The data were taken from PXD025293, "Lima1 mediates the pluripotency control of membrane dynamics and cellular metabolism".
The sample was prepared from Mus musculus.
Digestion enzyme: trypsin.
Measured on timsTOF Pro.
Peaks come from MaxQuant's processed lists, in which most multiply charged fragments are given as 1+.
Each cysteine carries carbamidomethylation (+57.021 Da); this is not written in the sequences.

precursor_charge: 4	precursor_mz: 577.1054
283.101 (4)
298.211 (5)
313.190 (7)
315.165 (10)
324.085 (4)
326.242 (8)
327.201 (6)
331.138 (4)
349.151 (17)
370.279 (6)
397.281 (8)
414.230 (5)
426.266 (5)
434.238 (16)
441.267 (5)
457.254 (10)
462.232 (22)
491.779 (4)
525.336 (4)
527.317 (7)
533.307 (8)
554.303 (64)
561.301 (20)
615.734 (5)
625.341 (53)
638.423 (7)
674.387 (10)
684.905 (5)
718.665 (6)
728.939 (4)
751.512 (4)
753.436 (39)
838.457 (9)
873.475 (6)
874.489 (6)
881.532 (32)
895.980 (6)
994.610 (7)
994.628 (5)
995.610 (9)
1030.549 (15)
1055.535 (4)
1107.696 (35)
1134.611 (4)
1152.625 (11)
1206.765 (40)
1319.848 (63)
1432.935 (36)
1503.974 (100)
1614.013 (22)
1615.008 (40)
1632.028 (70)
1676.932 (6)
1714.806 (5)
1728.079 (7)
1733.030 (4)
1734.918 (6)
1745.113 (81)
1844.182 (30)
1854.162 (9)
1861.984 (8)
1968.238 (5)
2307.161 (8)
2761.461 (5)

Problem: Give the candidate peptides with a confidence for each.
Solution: FSNLVLQALLVLLKKAPPQGR
Assignment confidence: 0.99

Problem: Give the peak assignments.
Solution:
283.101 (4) [n/a]
298.211 (5) [internal ALL]
313.190 (7) [n/a]
315.165 (10) [internal SNL]
324.085 (4) [n/a]
326.242 (8) [internal LVL]
327.201 (6) [internal NLV]
331.138 (4) [b3-H2O]
349.151 (17) [b3]
370.279 (6) [internal LKK]
397.281 (8) [internal ALLV]
414.230 (5) [n/a]
426.266 (5) [n/a]
434.238 (16) [a4]
441.267 (5) [y8^2]
457.254 (10) [y4]
462.232 (22) [b4]
491.779 (4) [n/a]
525.336 (4) [n/a]
527.317 (7) [n/a]
533.307 (8) [a5]
554.303 (64) [y5]
561.301 (20) [b5]
615.734 (5) [n/a]
625.341 (53) [y6]
638.423 (7) [n/a]
674.387 (10) [b6]
684.905 (5) [n/a]
718.665 (6) [n/a]
728.939 (4) [n/a]
751.512 (4) [n/a]
753.436 (39) [y7]
838.457 (9) [n/a]
873.475 (6) [b8]
874.489 (6) [n/a]
881.532 (32) [y8]
895.980 (6) [n/a]
994.610 (7) [y9]
994.628 (5) [n/a]
995.610 (9) [n/a]
1030.549 (15) [n/a]
1055.535 (4) [n/a]
1107.696 (35) [y10]
1134.611 (4) [n/a]
1152.625 (11) [n/a]
1206.765 (40) [y11]
1319.848 (63) [y12]
1432.935 (36) [y13]
1503.974 (100) [y14]
1614.013 (22) [n/a]
1615.008 (40) [y15-NH3]
1632.028 (70) [y15]
1676.932 (6) [n/a]
1714.806 (5) [n/a]
1728.079 (7) [y16-NH3]
1733.030 (4) [n/a]
1734.918 (6) [n/a]
1745.113 (81) [y16]
1844.182 (30) [y17]
1854.162 (9) [n/a]
1861.984 (8) [n/a]
1968.238 (5) [n/a]
2307.161 (8) [n/a]
2761.461 (5) [n/a]

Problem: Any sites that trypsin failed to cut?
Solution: 2 in total, after K14 and K15.